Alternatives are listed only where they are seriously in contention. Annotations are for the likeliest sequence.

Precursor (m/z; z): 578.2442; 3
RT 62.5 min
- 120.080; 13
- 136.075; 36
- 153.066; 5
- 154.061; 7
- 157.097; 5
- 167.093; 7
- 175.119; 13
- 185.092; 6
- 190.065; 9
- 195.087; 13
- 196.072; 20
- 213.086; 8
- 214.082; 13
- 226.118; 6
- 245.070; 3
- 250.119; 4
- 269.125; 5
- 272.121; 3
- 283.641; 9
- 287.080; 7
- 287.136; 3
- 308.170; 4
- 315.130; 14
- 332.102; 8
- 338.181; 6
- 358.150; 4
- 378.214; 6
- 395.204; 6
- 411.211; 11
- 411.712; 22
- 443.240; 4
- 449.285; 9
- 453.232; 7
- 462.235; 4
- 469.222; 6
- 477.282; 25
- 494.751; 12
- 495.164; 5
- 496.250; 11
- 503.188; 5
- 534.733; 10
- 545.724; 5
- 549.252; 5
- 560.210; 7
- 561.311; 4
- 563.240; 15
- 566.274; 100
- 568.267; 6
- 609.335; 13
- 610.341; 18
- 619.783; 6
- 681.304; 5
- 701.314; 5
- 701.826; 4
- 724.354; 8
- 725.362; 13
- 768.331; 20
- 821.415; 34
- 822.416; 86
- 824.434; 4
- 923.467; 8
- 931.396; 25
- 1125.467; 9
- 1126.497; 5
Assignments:
y1 +R 175.119
y2 +Y 338.181
y3 +M 469.222
y4 +P 566.274
y4 2+ 283.641
y5 +D 681.304
y6 +S 768.331
y7 +Y 931.396
y8 2+ +H 534.733
y9 +G 1125.467
y9 2+ 563.240
y10 2+ +L 619.783
y11 2+ +Y 701.314
b2 +[Carbamidomethyl]-C[Carbamidomethyl]N 332.102
b3 +Y 495.164
y4-NH3 549.252
a1 190.065
internal LGH 308.170
internal GHY 358.150
internal HYSD 503.188
immonium Y 136.075
Peptide call: [Carbamidomethyl]-C[Carbamidomethyl]NYLGHYSDPMYR
Est. probability: 75%

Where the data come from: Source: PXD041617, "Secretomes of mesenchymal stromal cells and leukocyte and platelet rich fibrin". Sample organism: Homo sapiens. Conditioned media (48 h supplement-free culture or L-PRF), 3 kDa ultrafiltration, BCA assay, 10 µg protein trypsin digested; 0.5 µg peptides on Ultimate 3000 nano-LC with Orbitrap Exploris 480, label-free quantitation. Sample details: material: L-PRF conditioned medium; extract: conditioned medium, 3 kDa ultrafiltration. Enzyme used for proteolysis: trypsin. The spectra were recorded with HCD fragmentation.